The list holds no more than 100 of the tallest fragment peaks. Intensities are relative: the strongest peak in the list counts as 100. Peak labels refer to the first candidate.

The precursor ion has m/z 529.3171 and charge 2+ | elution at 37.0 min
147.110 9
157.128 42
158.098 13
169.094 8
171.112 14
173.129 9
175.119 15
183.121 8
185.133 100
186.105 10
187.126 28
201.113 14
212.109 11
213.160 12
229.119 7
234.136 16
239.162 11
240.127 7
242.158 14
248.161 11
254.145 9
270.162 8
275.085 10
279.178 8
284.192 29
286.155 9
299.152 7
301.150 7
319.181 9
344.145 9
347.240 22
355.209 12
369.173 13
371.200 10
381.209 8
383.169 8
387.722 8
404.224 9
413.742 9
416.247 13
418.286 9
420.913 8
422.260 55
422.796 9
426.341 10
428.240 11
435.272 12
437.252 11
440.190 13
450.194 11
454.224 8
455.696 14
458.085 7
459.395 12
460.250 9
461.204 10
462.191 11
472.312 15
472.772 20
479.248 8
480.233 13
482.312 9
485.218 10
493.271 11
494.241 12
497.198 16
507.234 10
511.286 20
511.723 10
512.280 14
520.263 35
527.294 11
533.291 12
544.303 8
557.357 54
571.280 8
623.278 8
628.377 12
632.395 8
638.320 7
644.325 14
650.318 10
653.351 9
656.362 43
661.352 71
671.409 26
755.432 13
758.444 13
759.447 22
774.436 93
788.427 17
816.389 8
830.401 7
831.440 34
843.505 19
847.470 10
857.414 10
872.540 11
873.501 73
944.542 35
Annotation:
ion	m/z
y2	248.161
y5	533.291
y6	661.352
y7	774.436
y7^2	387.722
y8	873.501
y8^2	437.252
y9	944.542
y9^2	472.772
b3	284.192
y6-NH3	644.325
Proposed sequence: LAVLQDAVTK (confidence 99%)
Modified residues: none
Chemical formula: C47H84N12O15
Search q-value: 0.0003
Protein's organism: Toxoplasma gondii
Probable co-eluting peptide: LKDVEAVC(cam)NPIISK, 3+, precursor 529.29. Ions: b6 656.362, y6 671.409, b7 755.432, y7 831.440

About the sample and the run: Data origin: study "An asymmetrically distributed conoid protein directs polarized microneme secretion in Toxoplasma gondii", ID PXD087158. Organism: Toxoplasma gondii ME49. The protease used was trypsin.